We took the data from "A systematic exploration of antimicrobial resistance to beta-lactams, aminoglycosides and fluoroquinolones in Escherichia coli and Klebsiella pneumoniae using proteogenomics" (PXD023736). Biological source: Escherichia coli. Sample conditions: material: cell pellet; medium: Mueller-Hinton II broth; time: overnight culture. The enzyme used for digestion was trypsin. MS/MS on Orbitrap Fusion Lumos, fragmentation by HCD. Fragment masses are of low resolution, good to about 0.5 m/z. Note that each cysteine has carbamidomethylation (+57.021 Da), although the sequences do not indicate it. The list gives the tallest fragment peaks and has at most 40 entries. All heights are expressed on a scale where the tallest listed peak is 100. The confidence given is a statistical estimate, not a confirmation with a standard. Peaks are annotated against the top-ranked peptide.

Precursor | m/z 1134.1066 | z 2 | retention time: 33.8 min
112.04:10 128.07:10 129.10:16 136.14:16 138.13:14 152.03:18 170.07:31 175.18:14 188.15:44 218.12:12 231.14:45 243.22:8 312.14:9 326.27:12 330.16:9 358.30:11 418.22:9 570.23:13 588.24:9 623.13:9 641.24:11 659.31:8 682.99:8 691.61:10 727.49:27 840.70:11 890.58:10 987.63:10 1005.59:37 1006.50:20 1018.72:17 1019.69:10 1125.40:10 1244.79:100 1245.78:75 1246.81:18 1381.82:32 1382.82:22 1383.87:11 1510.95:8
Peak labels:
* 175.18 = y1 +R
* 727.49 = y6
* 890.58 = y7 +Y
* 1018.72 = y8 +K
* 1244.79 = y10 +PE
* 623.13 = y10++
* 1381.82 = y11 +H
* 691.61 = y11++
* 840.70 = y14++ +AVK
* 231.14 = b2 +ET
* 588.24 = b5 +LED
* 659.31 = b6 +A
* 326.27 = b3-H2O
* 570.23 = b5-H2O
* 641.24 = b6-H2O
* 1005.59 = b9-H2O
* 1125.40 = precursor-H2O++
* 136.14 = imm. Y
* 1019.69 = y8 iso1
* 1245.78 = y10 iso1
* 1382.82 = y11 iso1
Leading candidate: ETLEDAVKHPEKYPQLTIR
Conf.: 0.99
Elemental formula: C101H163N27O32
Precursor mass error: +1.3 ppm
Share of listed intensity explained: 64%
Cleavages seen: 9 of 18
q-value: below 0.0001
Protein's organism: Escherichia coli
Order not fixed by the main ion series: E1-T2, L3-D5, V7-K8, P10-E11, P14-I18